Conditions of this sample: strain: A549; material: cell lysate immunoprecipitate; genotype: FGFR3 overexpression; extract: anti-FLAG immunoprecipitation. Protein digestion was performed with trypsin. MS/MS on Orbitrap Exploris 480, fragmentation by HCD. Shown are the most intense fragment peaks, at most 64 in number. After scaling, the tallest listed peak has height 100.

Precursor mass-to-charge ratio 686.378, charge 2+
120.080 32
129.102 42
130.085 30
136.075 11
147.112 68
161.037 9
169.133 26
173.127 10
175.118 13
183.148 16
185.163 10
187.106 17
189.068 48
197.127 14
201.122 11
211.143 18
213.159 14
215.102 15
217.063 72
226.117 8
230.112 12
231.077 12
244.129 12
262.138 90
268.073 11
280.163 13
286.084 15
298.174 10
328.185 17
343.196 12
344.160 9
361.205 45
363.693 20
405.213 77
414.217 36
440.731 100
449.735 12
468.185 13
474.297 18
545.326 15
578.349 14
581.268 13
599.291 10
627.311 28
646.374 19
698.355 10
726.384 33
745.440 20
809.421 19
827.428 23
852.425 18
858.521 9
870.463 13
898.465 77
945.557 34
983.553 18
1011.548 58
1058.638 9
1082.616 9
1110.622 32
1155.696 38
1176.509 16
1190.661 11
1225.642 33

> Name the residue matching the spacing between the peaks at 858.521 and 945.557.
Between the peaks lies a gap of 87.036, matching serine (S), for which the residue mass is 87.032.

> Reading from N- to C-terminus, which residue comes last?
Lysine, symbol K.

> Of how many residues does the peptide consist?
Residues: 13.

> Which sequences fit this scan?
{"M[Oxidation]S[Dehydrated]PLSIVTALVDK": "fairly confident"}

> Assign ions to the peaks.
y1-H2O 129.102
y1-NH3 130.085
y1 147.112
internal LS-CO 173.127
internal PL-CO 183.148
internal IV-CO 185.163
internal VD-CO 187.106
a2 189.068
internal LS 201.122
internal PL 211.143
internal IV 213.159
internal VD 215.102
b2 217.063
y2-H2O 244.129
y2 262.138
internal S[Dehydrated]PL 280.163
internal PLS 298.174
internal LVD 328.185
y3-H2O 343.196
y3 361.205
y5 545.326
y11++ 578.349
b6 627.311
y6 646.374
b7 726.384
y7 745.440
b8-H2O 809.421
b8 827.428
y8 858.521
b9 898.465
y9 945.557
a10 983.553
b10 1011.548
y10 1058.638
a11 1082.616
b11 1110.622
y11 1155.696
b12 1225.642

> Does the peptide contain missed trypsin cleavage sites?
None present.

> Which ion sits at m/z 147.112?
That's y1 at m/z 147.112, in other words the last residue (K), charge 1+.

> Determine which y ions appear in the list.
y1, y2, y3, y5, y6, y7, y8, y9, y10 and y11.

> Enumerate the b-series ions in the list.
b2, b6, b7, b8, b9, b10, b11 and b12.